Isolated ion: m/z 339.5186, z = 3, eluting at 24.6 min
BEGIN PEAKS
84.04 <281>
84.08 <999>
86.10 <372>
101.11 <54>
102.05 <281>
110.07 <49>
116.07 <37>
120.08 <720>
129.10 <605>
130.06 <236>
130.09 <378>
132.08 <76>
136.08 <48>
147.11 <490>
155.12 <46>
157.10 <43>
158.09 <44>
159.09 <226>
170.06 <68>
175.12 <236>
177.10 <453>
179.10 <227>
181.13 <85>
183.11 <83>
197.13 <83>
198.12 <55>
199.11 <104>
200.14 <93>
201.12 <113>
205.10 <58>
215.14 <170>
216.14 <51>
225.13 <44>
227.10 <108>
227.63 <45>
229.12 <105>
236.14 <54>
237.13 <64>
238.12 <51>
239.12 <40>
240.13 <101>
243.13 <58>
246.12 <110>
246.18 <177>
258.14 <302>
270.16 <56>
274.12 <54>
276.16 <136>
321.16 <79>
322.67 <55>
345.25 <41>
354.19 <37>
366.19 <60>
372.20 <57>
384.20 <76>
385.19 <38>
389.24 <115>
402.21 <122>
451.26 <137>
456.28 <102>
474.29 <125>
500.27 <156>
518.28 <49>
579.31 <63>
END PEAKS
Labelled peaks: 147.11 = y1+ +K, 276.16 = y2+ +E, 389.24 = y3+ +L, 518.28 = y4+ +E, 216.14 = b2+ +KS, 402.21 = b3+ +W, 129.10 = y1-H2O+, 130.09 = y1-NH3+, 258.14 = y2-H2O+, 500.27 = y4-H2O+, 198.12 = b2-H2O+, 199.11 = b2-NH3+, 384.20 = b3-H2O+, 385.19 = b3-NH3+, 101.11 = a1+, 84.04 = immonium E-H2O, 84.08 = immonium K-NH3, 86.10 = immonium L/I, 102.05 = immonium E, 159.09 = immonium W
Candidates, best first: {"KSWPELEK": "99%"}
Calculated monoisotopic mass: 1015.5338 Da
Precursor mass error: +0.1 ppm
Intensity explained: 51%
Source protein: dihydrolipoyllysine-residue succinyltransferase (TGME49_219550, A0A125YJF1)
Measured neutral mass: 1015.534 Da
Order taken from the database: K1-S2

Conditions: Derived from Toxoplasma gondii ME49. Sample conditions: strain: ME49; extract: in-gel tryptic digest. The peptides come from proteins digested with trypsin. The spectra were recorded on Orbitrap Eclipse.